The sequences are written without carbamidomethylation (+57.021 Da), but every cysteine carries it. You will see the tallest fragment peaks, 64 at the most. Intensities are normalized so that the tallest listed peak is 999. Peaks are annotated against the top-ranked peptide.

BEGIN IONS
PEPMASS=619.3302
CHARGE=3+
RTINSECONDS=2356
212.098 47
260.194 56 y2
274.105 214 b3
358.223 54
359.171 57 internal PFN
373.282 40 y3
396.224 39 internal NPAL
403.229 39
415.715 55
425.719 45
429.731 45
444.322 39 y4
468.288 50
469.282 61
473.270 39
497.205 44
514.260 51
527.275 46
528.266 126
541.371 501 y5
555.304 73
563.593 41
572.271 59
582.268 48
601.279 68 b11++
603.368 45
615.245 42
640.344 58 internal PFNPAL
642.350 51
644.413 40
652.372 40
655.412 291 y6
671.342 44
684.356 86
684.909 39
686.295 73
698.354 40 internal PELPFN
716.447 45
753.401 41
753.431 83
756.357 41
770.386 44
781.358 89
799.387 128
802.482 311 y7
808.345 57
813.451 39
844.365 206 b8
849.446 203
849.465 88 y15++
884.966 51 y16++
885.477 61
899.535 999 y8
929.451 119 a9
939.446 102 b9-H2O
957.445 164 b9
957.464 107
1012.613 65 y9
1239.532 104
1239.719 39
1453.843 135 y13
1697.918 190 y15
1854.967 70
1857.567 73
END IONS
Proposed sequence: SADESKPELPFNPALLK
Match confidence: high
Other possibilities: none found
Modified residues: none
Mass error: -2.1 ppm
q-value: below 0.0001
Source protein: DNA-directed RNA polymerase subunit alpha (rpoA, B8H4F8)
Species: Caulobacter vibrioides

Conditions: The sample comes from Caulobacter vibrioides NA1000. Sample conditions: strain: NA1000; material: whole cells. enzyme=trypsin. MS instrument: timsTOF Pro.